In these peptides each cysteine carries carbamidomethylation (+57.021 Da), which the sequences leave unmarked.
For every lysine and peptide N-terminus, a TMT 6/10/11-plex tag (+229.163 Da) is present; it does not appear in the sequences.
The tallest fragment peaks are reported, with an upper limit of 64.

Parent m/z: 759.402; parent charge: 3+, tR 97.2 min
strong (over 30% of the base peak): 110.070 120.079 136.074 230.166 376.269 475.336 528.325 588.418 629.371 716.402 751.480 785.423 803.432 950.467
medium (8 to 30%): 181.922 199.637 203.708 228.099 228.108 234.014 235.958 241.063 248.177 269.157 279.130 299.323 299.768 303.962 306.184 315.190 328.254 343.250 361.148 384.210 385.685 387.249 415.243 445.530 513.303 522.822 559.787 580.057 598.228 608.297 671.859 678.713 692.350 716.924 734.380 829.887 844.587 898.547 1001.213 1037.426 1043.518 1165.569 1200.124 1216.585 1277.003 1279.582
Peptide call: GQLTSSM[Oxidation]VDDVFYIVK (99%)
Modified residues: oxidation on M7 | Elemental formula: C97[13C]8H168N20[15N]2O31S | Calculated mass: 2275.2176 Da | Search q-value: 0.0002 | Source protein: Conserved oligomeric Golgi complex subunit 4 (Cog4, Q8R1U1) | Observed mass: 2275.184 Da
Annotation: 120.08 is F immonium, 136.07 is Y immonium, 230.17 is intact tag, 376.27 is y1, 387.25 is a2, 415.24 is b2, 475.34 is y2, 528.33 is b3, 588.42 is y3, 629.37 is b4, 716.40 is b5, 751.48 is y4, 785.42 is b6-18, 803.43 is b6, 898.55 is y5, 950.47 is b7, 1279.58 is b10

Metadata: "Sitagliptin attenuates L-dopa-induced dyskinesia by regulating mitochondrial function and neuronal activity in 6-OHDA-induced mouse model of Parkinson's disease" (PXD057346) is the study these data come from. The sample is from Mus musculus. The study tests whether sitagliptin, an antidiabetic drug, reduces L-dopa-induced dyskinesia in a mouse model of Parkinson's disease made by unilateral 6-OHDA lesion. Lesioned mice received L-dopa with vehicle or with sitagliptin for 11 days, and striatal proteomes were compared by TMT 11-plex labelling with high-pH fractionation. Sample conditions: run type: fraction series; material: striatum; mixed conditions: vehicle + L-dopa and sitagliptin + L-dopa; fraction: fraction 05. Peptides were generated by digestion with trypsin. Which instrument and fragmentation? Orbitrap Exploris 240 and HCD.